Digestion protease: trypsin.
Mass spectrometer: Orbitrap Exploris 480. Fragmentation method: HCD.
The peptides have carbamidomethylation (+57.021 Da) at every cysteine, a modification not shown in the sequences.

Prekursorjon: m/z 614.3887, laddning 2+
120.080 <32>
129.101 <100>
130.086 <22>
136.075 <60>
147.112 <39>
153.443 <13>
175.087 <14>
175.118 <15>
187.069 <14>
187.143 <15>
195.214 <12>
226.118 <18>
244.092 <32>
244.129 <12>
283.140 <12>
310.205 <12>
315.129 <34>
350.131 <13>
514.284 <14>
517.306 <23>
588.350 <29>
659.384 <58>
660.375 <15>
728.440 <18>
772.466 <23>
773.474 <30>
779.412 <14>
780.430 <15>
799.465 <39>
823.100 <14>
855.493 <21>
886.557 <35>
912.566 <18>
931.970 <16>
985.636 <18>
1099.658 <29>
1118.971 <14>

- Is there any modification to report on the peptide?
  No, none to report.

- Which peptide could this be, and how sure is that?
  KNVLSALEIIK (99%)

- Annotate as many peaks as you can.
  129.101: y1-H2O | 130.086: y1-NH3 | 147.112: y1 | 226.118: b2-NH3 | 773.474: y7 | 855.493: b8 | 886.557: y8 | 985.636: y9 | 1099.658: y10

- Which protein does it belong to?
  Small ribosomal subunit protein uS7m (mrps-7, Q95Q11), residues 89 to 99.

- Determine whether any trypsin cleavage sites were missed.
  1 missed, following K1.